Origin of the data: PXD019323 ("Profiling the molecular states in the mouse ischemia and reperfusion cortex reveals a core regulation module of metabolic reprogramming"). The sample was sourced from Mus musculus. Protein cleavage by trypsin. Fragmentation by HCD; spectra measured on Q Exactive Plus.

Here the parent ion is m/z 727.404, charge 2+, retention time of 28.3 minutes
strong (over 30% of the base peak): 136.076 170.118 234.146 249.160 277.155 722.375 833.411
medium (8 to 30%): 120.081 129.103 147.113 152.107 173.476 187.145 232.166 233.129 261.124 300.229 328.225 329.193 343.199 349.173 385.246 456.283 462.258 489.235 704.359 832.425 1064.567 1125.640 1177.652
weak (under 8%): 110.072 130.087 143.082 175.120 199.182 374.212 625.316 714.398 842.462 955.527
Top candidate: YLLK(+86.04)QPYIDSK, fairly high
PTMs: hydroxyisobutyrylation on K4
Cleavages seen: 8 of 10
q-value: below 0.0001
Species: Mus musculus
Precursor neutral mass: 1452.793 Da
Assignments: 147.113 = y1, 234.146 = y2, 349.173 = y3, 462.258 = y4, 625.316 = y5, 722.375 = y6, 1064.567 = y8, 1177.652 = y9, 277.155 = b2, 129.103 = y1-18, 130.087 = y1-17, 704.359 = y6-18, 832.425 = y7-18, 833.411 = y7-17, 249.160 = a2, 233.129 = PY-28 internal, 261.124 = PY internal, 300.229 = LK(+86.04)-28 internal, 328.225 = LK(+86.04) internal, 343.199 = K(+86.04)Q internal, 374.212 = PYI internal, 456.283 = LK(+86.04)Q internal, 489.235 = PYID internal, 136.076 = immonium Y